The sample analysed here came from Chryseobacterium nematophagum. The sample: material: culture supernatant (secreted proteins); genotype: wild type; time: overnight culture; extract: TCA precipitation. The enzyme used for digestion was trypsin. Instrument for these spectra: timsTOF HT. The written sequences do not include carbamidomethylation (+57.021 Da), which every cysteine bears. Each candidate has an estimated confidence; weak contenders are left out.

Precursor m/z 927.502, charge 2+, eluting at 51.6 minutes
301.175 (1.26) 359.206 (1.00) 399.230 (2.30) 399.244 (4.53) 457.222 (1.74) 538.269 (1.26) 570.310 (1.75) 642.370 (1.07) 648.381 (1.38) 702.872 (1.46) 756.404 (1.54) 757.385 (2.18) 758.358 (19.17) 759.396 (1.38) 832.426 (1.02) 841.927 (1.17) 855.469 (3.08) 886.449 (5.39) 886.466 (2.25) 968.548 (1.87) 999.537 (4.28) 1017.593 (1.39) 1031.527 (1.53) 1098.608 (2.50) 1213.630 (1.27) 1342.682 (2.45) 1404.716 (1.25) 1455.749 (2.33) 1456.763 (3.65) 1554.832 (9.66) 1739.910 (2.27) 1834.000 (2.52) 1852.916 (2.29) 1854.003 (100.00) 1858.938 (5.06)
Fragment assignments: 359.21 y3 +PSR; 758.36 y7; 886.45 y8 +K; 999.54 y9 +L; 1098.61 y10 +V; 1213.63 y11 +D; 1342.68 y12 +E; 1455.75 y13 +L; 1554.83 y14 +V; 399.24 b3 +IWV; 756.40 b6 +LED; 855.47 b7 +V; 968.55 b8 +L; 1854.00 p; 1456.76 y13 13C
Ranked matches:
  IWVLEDVLKPGNMPSR (0.99)
Modifications: none
Calculated mass: 1852.9869 Da
Explained intensity: 82%
Bond coverage: 9 of 15
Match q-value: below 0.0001
Neutral mass: 1852.989 Da
Order taken from the database: I1-W2, P10-M13, P14-R16